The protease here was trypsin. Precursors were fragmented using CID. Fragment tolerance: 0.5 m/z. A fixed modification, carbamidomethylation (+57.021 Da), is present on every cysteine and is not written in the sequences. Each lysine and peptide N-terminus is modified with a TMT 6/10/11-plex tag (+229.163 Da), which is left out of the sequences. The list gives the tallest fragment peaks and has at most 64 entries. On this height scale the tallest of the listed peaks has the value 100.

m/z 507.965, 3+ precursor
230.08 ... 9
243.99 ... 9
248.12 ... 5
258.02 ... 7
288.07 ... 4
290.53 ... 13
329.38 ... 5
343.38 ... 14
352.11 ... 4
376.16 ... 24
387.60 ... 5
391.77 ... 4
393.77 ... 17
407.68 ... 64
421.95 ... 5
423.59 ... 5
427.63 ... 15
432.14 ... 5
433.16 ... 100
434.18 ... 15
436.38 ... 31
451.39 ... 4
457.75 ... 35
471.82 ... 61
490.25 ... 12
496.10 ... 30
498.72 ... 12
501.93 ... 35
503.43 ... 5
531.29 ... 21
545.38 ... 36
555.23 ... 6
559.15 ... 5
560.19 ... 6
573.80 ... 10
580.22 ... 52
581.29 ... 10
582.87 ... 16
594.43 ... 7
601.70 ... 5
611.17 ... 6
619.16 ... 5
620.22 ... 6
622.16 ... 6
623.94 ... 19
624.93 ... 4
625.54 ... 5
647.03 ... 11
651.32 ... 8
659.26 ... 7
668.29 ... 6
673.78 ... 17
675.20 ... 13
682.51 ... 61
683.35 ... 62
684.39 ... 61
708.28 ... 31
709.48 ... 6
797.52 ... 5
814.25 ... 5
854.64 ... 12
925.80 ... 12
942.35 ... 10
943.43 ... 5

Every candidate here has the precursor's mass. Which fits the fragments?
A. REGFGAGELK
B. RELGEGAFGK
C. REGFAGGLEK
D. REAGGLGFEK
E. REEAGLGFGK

The answer is B.

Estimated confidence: high
Identified fragments:
ion	m/z
y3 2+	290.53
b4 2+	343.38
y1	376.16
b5 2+	407.68
b6-NH3 2+ or b6-H2O 2+	427.63
y2	433.16
y2 isotope	434.18
b6 2+	436.38
b7 2+	471.82
p-H2O 3+	501.93
b8 2+	545.38
b9 2+	573.80
y3	580.22
y3 isotope	581.29
b3-NH3	611.17
y4	651.32
b4-NH3	668.29
y5	708.28
b5	814.25
b7	942.35
b7 isotope	943.43